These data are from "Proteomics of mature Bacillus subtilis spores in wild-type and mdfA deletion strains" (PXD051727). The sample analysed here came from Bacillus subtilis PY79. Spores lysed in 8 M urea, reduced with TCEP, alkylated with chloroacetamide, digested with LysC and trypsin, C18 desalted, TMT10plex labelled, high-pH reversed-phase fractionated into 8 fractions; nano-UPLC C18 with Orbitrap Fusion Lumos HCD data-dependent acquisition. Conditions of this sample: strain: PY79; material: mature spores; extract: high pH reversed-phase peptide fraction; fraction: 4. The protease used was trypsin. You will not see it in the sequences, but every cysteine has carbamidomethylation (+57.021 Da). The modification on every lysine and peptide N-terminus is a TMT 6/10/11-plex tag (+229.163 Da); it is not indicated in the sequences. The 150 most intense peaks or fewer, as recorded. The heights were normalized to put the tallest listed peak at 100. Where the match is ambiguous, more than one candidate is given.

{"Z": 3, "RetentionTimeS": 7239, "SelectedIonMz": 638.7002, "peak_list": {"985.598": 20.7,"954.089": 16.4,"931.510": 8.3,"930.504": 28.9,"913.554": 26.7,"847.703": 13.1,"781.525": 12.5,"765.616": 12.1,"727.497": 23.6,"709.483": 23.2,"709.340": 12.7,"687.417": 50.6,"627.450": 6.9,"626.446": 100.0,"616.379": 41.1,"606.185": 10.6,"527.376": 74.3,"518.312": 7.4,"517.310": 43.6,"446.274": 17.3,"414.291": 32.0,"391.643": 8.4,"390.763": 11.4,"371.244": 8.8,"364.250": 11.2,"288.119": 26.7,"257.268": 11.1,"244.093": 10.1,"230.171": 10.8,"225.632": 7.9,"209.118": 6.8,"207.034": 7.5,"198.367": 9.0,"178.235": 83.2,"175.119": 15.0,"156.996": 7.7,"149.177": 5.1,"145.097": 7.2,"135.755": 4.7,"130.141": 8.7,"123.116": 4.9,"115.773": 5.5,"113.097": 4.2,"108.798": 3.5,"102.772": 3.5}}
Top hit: ALIVTADANEAVALSAR, 0.99
Explained intensity: 64% | Bonds covered: 11 of 16 | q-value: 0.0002 | Protein: Large ribosomal subunit protein uL4 (rplD, P42921) | Position in protein: 152-168
Matched peaks: 175.119 y1 +R; 446.274 y4 +LSA; 517.310 y5 +A; 616.379 y6 +V; 687.417 y7 +A; 930.504 y9 +NE; 414.291 b2 +AL; 527.376 b3 +I; 626.446 b4 +V; 727.497 b5 +T; 913.554 b7 +AD; 709.483 b5-18; 244.093 internal NE; 288.119 internal TAD; 230.171 intact tag; 130.141 reporter ion; 518.312 y5+i; 627.450 b4+i; 931.510 y9+i